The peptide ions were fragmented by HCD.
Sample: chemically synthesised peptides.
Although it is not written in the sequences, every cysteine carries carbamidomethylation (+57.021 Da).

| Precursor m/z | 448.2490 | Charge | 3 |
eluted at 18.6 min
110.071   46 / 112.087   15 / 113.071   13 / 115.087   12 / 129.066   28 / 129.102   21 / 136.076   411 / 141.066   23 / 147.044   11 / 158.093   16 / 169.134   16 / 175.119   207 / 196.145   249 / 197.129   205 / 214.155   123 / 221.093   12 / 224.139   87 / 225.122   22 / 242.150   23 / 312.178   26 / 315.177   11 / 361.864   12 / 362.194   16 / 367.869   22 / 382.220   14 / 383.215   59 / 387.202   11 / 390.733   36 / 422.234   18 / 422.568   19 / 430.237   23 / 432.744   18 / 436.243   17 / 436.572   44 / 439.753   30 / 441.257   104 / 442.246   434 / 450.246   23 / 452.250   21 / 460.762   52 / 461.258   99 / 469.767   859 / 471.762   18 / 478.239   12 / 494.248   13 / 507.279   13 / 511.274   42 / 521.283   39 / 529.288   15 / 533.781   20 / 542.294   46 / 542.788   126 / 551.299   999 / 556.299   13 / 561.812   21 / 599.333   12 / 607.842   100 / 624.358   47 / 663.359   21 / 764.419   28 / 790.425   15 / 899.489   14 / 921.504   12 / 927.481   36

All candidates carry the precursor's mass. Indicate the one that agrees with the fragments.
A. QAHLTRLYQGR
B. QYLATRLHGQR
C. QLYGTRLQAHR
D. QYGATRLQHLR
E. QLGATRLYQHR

Best fit: C
Matched b and y ions stand at 5 for A, 3 for B, 11 for C, 3 for D and 6 for E.

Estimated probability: 99%
Fragment matches:
- 551.299: y9++
- 469.767: y8++
- 442.246: p-H2O+++
- 136.076: immonium Y
- 175.119: y1+
- 542.788: y9-NH3++
- 214.155: a2+
- 441.257: y7++
- 607.842: y10++
- 461.258: y8-NH3++
- 224.139: b2-H2O+
- 383.215: y3+
- 460.762: y8-H2O++
- 624.358: y5+
- 110.071: immonium H
- 542.294: y9-H2O++
- 511.274: y4+
- 390.733: y6++
- 312.178: y2+
- 242.150: b2+
- 450.246: internal-LQAH
- 367.869: y9+++
- 225.122: b2-NH3+
- 432.744: y7-NH3++
- 471.762: b8-H2O++
- 158.093: y1-NH3+
- 112.087: immonium R-NH3
- 382.220: y6-NH3++
- 507.279: b9-H2O++
- 494.248: y4-NH3+
- 478.239: internal-YGTR
- 921.504: y8-NH3+
- 599.333: y10-NH3++
- 221.093: internal-YG
- 387.202: b3-H2O+
- 315.177: internal-GTR